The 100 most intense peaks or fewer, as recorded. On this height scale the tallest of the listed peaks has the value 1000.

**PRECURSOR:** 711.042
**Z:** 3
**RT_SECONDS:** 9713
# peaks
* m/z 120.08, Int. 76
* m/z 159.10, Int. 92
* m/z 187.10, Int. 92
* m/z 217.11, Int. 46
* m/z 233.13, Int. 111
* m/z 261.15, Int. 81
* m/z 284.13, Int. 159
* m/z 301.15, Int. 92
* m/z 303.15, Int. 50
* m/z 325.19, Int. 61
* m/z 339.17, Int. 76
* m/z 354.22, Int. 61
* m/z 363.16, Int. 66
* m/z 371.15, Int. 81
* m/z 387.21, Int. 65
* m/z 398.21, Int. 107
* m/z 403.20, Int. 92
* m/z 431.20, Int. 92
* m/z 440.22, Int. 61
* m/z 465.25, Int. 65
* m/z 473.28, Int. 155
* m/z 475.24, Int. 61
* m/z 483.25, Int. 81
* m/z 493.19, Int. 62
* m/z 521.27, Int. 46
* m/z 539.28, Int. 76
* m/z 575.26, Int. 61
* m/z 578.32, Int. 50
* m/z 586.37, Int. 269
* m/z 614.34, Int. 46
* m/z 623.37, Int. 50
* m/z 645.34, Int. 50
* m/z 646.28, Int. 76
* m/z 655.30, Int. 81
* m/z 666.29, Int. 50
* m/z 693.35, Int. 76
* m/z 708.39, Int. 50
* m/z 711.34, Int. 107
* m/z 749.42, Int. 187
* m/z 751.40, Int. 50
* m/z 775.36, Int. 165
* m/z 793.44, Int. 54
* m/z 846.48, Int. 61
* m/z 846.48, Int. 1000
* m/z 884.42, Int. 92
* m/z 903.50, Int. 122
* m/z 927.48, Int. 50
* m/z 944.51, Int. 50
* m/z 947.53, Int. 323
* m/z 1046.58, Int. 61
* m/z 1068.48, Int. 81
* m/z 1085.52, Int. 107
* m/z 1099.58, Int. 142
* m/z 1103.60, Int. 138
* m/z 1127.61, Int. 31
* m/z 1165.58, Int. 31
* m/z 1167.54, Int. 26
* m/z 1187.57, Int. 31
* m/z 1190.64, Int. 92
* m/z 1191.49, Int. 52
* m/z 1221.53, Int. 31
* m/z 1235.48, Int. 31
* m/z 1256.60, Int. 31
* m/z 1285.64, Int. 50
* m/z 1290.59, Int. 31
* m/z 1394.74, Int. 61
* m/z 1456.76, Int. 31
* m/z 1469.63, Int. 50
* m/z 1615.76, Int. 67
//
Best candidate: SVNPIPEGFSGVTPYLGIQR 0.99
PTMs: none; Chemical formula: C97H151N25O29; Monoisotopic mass: 2130.1110 Da; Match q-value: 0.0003; Residues the ladder does not order: S1-N3, I5-E7, G8-F9, G17-R20
Labelled peaks:
284.13: b3-17
301.15: b3
325.19: int NPI
398.21: b4
473.28: y4
586.37: y5
749.42: y6
846.48: y7
947.53: y8
1046.58: y9
1068.48: b11-17
1085.52: b11
1103.60: y10
1190.64: y11
1285.64: b13
1394.74: y13

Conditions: Experimental condition: organism: marine sediment microbial community; material: marine sediment proteome. The protease used was trypsin. Instrument | TripleTOF 5600.